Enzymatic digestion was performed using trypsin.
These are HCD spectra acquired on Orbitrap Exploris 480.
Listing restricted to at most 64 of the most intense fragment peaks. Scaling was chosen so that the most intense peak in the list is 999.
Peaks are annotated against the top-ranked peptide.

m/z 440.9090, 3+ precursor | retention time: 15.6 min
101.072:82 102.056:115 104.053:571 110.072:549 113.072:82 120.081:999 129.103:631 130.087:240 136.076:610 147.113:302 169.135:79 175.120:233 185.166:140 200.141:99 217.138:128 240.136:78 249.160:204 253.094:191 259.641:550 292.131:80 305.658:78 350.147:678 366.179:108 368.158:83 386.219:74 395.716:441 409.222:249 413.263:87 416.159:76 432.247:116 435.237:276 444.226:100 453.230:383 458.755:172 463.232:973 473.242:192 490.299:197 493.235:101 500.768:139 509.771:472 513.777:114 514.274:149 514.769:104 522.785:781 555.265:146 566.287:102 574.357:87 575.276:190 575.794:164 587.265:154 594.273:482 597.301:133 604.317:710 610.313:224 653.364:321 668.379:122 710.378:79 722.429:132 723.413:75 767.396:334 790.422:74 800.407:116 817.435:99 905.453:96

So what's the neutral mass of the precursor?
1319.705 Da, calculated as (m/z − 1.00728) × 3.

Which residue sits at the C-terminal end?
Arginine, written R.

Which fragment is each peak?
175.12: y1 +R; 817.44: y6; 409.22: y6++; 458.76: y7++ +V; 522.79: y8++ +Q; 604.32: y9++ +Y; 800.41: y6-NH3; 513.78: y8-H2O++; 514.27: y8-NH3++; 500.77: b8-NH3++; 249.16: a2; 435.24: precursor-NH3+++; 101.07: immonium Q; 102.06: immonium E; 136.08: immonium Y

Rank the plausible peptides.
1. LYQVPYRPER (confidence 0.99)
Probable second peptide in the scan: ETHLMMLDHYSQKK, charge 4, m/z 440.97; its peaks: 147.11: y1; 368.16: b3; 490.30: y4; 653.36: y5; 790.42: y6; 905.45: y7